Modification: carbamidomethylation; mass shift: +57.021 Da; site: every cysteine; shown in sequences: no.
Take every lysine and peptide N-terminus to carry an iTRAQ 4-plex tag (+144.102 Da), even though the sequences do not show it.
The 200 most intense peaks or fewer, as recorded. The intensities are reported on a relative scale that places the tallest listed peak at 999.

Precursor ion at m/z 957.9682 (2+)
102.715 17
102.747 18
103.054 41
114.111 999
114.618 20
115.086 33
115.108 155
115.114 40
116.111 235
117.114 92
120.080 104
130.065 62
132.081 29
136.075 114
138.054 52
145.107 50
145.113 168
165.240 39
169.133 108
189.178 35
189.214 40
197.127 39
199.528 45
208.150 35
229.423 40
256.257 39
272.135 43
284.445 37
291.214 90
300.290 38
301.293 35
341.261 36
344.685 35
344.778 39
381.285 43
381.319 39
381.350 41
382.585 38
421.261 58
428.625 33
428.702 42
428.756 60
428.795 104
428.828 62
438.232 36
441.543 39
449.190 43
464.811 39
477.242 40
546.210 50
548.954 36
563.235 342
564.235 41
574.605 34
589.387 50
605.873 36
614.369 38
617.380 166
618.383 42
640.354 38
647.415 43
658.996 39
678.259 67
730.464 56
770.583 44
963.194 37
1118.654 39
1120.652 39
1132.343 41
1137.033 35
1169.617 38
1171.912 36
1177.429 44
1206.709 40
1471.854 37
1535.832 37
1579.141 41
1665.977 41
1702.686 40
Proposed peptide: IYPVLGTYWDNCNR
Reliability: 0.90
Modifications: only the fixed ones
Formula: C84[13C]3H127N22[15N]O24S
Bonds covered: 6 of 13
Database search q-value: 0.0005
Organism: Homo sapiens
Stretches of unproven order: I1-Y2, P3-V4, G6-W9, C12-R14
Annotated peaks:
114.111: reporter
563.235: y4
116.111: reporter
617.380: b4
115.108: reporter
136.075: Y immonium
117.114: reporter
678.259: y5
421.261: b2
730.464: b5
546.210: y4-NH3
589.387: a4
272.135: y2-NH3
449.190: y3
618.383: b4 isotope
564.235: y4 isotope
115.114: reporter

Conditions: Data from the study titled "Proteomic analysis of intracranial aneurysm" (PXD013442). The sample analysed here came from Homo sapiens. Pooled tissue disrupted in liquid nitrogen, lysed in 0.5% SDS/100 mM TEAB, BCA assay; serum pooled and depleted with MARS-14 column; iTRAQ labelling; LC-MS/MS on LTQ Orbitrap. Sample details: material: brain vessel tissue; groups in itraq mix: control and three intracranial aneurysm subgroups (pooled). The peptides result from digestion with trypsin. Instrument used: LTQ Orbitrap. Fragmentation used: HCD.